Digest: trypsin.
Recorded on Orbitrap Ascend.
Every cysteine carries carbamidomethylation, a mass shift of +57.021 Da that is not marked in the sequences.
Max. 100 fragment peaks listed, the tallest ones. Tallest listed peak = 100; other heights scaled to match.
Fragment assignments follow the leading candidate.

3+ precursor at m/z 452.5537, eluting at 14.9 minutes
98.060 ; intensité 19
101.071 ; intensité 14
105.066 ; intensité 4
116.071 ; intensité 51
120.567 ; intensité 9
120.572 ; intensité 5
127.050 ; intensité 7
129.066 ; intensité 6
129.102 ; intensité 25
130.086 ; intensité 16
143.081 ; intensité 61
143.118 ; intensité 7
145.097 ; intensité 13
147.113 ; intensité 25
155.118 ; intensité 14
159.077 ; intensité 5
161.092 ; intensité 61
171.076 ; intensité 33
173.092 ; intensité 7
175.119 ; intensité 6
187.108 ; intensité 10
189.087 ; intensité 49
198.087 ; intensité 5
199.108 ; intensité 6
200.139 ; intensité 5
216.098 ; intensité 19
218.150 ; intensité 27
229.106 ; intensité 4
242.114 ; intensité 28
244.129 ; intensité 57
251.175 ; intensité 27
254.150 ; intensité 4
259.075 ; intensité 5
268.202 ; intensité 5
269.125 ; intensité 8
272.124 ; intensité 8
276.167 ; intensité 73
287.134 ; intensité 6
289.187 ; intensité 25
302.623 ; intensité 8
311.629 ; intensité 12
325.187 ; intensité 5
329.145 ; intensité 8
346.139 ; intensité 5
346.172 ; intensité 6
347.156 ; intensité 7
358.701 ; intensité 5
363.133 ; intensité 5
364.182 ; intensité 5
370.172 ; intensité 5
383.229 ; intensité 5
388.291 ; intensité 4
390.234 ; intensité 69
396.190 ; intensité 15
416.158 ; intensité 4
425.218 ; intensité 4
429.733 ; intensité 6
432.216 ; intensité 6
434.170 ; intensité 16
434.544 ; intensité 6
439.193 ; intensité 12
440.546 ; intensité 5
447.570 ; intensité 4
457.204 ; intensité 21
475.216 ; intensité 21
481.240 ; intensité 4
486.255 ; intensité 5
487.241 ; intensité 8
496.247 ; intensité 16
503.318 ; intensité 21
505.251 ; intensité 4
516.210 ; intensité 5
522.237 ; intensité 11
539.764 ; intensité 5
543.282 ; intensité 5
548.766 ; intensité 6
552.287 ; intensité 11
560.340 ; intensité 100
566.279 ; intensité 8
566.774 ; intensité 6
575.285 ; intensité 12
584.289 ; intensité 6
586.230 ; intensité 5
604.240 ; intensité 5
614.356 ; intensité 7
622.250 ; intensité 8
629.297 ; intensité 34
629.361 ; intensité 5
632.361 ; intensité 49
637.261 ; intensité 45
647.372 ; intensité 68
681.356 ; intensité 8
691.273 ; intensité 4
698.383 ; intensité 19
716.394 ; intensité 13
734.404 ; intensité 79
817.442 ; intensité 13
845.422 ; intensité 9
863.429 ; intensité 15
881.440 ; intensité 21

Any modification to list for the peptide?
Yes, the peptide carries oxidation on M6.

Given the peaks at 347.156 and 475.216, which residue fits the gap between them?
The step is 128.060; glutamine (Q) has residue mass 128.059 and matches it.

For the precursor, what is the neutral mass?
Result 1354.639 Da; calc: (m/z − 1.00728) × 3.

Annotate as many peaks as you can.
101.071 -> Imm-Q | 129.102 -> y1-H2O | 130.086 -> y1-NH3 | 143.081 -> int(AA) | 145.097 -> y3^2+ | 147.113 -> y1 | 159.077 -> int(AS) | 161.092 -> a2 | 171.076 -> b2-H2O | 173.092 -> int(TA) | 187.108 -> y4-NH3^2+ | 189.087 -> b2 | 198.087 -> int(SQ-H2O) | 200.139 -> y2-H2O | 216.098 -> int(SQ) | 218.150 -> y2 | 242.114 -> b3-H2O | 244.129 -> int(TAA) | 269.125 -> int(ASQ-H2O) | 287.134 -> int(ASQ) | 289.187 -> y3 | 329.145 -> b4-H2O | 347.156 -> b4 | 358.701 -> y8-H2O^2+ | 363.133 -> int(SQM(+15.99)) | 390.234 -> y4 | 432.216 -> y9-H2O^2+ | 434.170 -> int(ASQM(+15.99)) | 457.204 -> b5-H2O | 475.216 -> b5 | 496.247 -> y10-H2O^2+ | 503.318 -> y5 | 505.251 -> y10^2+ | 539.764 -> y11-H2O^2+ | 548.766 -> y11^2+ | 552.287 -> y12-CH4SO^2+ | 560.340 -> y6 | 575.285 -> y12-H2O^2+ | 584.289 -> y12^2+ | 604.240 -> b6-H2O | 622.250 -> b6 | 629.361 -> y7-H2O | 647.372 -> y7 | 691.273 -> b7-H2O | 716.394 -> y8-H2O | 734.404 -> y8 | 817.442 -> y9-CH4SO | 863.429 -> y9-H2O | 881.440 -> y9

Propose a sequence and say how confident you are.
{"STASQM(+15.99)SSGITAAK": "confident"}

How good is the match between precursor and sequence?
Calculated m/z 452.5539 implies an error of -0.4 ppm.